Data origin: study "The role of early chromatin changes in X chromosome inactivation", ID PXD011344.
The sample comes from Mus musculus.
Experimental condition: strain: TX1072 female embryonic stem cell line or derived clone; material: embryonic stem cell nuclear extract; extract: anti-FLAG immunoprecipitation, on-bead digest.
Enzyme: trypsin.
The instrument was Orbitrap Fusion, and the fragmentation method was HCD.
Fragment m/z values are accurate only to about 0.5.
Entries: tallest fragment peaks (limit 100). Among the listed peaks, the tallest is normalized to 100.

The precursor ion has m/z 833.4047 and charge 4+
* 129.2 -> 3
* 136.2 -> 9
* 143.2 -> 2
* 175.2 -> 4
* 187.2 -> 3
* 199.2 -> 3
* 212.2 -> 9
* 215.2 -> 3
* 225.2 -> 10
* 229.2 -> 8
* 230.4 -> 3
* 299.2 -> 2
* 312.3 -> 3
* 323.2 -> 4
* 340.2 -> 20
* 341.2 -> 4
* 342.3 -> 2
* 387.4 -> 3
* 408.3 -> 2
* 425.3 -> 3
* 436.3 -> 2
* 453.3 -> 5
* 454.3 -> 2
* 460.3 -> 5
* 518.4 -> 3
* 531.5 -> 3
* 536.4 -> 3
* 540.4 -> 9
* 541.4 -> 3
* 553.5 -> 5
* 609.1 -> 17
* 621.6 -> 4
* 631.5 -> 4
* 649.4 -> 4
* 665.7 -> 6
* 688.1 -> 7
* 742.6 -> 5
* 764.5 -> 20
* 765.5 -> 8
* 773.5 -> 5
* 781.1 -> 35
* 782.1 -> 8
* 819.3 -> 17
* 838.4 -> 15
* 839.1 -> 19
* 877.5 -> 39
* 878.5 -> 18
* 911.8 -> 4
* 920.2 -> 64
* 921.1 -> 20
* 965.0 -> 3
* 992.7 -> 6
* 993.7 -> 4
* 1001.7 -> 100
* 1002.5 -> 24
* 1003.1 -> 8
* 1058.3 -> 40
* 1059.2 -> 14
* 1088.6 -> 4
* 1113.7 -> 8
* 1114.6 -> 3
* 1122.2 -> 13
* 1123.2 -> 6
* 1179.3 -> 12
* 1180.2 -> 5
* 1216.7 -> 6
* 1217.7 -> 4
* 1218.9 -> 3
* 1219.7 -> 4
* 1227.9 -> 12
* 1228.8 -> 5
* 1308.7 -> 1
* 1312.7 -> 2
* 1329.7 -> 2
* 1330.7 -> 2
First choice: SHPTILDIPNQLYYDGELQACADVVDRER, probability 0.99
Modifications: none; Molecular formula: C144H224N40O49S; Cleavages seen: 17 of 28; From protein: Putative helicase MOV-10 (Mov10, P23249); Protein positions: 735-763; Organism: Mus musculus; Measured neutral mass: 3329.590 Da
Fragment assignments: 175.2: y1 +R; 460.3: y3 +RE; 773.5: y6 +VVD; 387.4: y6++; 688.1: y12++; 781.1: y14++ +GE; 838.4: y15++ +D; 920.2: y16++ +Y; 1001.7: y17++ +Y; 1058.3: y18++ +L; 1122.2: y19++ +Q; 1179.3: y20++ +N; 1227.9: y21++ +P; 225.2: b2 +SH; 212.2: b4++ +PT; 536.4: b5 +I; 649.4: b6 +L; 764.5: b7 +D; 877.5: b8 +I; 1088.6: b10 +PN; 1216.7: b11 +Q; 609.1: b11++; 1329.7: b12 +L; 518.4: b5-H2O; 136.2: Y immonium; 765.5: b7 13C; 878.5: b8 13C; 1217.7: b11 13C; 1330.7: b12 13C